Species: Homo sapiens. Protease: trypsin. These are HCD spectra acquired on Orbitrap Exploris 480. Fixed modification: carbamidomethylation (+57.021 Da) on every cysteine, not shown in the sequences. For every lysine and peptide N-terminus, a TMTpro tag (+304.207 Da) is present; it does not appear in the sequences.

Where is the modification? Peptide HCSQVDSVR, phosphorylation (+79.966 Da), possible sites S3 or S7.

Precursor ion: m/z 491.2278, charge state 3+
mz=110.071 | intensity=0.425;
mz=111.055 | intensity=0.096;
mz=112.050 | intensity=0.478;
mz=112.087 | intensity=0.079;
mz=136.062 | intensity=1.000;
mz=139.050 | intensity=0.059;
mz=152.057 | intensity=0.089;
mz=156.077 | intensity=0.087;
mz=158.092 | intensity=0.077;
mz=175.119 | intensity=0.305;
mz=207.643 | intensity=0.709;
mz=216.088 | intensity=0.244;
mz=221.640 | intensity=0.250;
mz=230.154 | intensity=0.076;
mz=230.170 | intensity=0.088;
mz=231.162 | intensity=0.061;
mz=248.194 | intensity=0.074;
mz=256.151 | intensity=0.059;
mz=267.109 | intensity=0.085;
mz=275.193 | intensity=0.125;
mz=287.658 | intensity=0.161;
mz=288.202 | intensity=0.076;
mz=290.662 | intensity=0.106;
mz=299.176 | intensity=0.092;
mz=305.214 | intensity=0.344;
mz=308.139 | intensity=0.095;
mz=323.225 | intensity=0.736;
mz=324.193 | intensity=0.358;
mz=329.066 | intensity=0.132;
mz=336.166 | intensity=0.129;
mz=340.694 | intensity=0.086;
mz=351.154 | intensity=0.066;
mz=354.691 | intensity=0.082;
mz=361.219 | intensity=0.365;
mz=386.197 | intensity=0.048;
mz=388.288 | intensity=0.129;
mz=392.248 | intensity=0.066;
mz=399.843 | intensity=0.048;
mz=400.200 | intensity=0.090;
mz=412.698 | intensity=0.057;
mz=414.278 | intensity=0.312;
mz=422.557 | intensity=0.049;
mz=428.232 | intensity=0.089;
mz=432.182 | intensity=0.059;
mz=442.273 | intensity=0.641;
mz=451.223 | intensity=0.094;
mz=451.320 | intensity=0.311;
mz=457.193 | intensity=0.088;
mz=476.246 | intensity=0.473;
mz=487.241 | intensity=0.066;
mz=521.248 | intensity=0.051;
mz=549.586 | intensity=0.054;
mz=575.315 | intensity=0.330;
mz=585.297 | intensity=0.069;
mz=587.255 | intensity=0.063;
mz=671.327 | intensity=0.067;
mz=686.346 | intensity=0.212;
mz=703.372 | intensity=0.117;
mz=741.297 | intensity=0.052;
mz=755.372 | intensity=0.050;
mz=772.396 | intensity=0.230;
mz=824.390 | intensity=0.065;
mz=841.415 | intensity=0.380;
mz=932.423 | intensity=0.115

The assignment to S3 agrees with y3 at 361.219, y4 at 476.246 and y5 at 575.315, while the assignment to S7 does not. Modification site S3, peptide HCS[Phospho]QVDSVR.

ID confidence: confident
Interpreted peaks:
110.071  immonium H
112.087  immonium R-17
158.092  y1-17
175.119  y1
221.640  b1^2
305.214  intact tag
336.166  b3-98^2
361.219  y3
414.278  a1
442.273  b1
476.246  y4
575.315  y5
671.327  b3-98
686.346  y6-17
703.372  y6
772.396  y7-98
932.423  y8-98